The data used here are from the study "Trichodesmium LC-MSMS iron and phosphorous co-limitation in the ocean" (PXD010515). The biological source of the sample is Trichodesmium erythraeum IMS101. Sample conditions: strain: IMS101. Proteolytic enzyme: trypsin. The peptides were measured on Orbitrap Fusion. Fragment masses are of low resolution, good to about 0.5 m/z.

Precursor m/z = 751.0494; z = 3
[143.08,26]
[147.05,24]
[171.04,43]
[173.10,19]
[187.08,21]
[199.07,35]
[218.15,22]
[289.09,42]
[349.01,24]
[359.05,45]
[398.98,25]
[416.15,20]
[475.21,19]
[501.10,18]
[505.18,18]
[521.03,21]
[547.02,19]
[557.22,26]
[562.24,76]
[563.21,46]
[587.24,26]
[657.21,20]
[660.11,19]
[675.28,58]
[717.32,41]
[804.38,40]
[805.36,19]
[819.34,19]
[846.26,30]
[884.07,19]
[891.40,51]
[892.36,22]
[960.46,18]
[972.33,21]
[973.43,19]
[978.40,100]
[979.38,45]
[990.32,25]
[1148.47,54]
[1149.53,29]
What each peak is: 147.05 y1, 218.15 y2, 289.09 y3, 475.21 y5, 562.24 y6, 675.28 y7, 804.38 y8, 891.40 y9, 978.40 y10, 1148.47 y12, 199.07 b2, 359.05 b3, 547.02 b5, 717.32 b7, 846.26 b8, 990.32 b10, 657.21 y7-H2O, 960.46 y10-H2O, 972.33 b10-H2O, 171.04 a2, 660.11 y14^2 or b6, 805.36 y8 isotope, 892.36 y9 isotope, 979.38 y10 isotope, 1149.53 y12 isotope
Peptide call: VVC(cam)MGLGESGIGISSEISSVAAK
Posterior probability: 99%
Runners-up: none found
Mods: carbamidomethylation on C3; Chemical formula: C94H163N25O34S2; Error: +1.2 ppm; From protein: 4-hydroxybenzoate brominase (decarboxylating) (Tery_3826, Q10Y04)